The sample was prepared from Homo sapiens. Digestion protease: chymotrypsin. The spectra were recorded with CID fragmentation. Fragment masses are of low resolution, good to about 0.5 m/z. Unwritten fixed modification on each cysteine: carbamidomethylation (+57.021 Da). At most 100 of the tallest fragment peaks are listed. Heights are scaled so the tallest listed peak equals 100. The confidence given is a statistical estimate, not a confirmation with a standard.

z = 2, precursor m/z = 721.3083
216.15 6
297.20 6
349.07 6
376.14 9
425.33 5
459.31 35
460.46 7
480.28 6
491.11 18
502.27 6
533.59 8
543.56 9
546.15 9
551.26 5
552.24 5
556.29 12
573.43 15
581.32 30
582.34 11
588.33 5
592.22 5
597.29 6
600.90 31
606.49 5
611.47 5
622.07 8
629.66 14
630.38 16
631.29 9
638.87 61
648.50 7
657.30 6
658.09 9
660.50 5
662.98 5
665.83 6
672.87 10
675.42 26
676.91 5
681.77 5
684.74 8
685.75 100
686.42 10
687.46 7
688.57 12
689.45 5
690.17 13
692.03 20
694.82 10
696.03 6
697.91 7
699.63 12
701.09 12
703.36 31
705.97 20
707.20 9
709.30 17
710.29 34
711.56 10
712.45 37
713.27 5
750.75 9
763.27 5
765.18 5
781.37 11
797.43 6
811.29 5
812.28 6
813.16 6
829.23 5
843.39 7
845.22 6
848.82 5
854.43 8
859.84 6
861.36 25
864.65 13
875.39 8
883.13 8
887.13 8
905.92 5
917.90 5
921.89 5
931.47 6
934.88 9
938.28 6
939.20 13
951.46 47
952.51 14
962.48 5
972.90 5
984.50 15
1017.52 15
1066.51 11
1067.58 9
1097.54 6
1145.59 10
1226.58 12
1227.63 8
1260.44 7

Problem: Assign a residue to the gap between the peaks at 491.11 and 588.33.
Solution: The step is 97.22; proline (P) has residue mass 97.05 and matches it.

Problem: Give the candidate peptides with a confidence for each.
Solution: SQCDPCLRQMF
Estimated confidence: high, 99%

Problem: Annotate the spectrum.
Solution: b10++ (638.87), y7 (951.46), prec-H2O++ (712.45), y4 (581.32), b7 (861.36), b4 (491.11), b9++ (573.43), b8 (1017.52), y7 isotope (952.51), y9 (1226.58), y4 isotope (582.34), y8 (1066.51), b9 (1145.59), b3 (376.14), y8 isotope (1067.58), y6 (854.43), y9 isotope (1227.63), b7-H2O (843.39), y2 (297.20), b2 (216.15), y3 (425.33), b5 (588.33)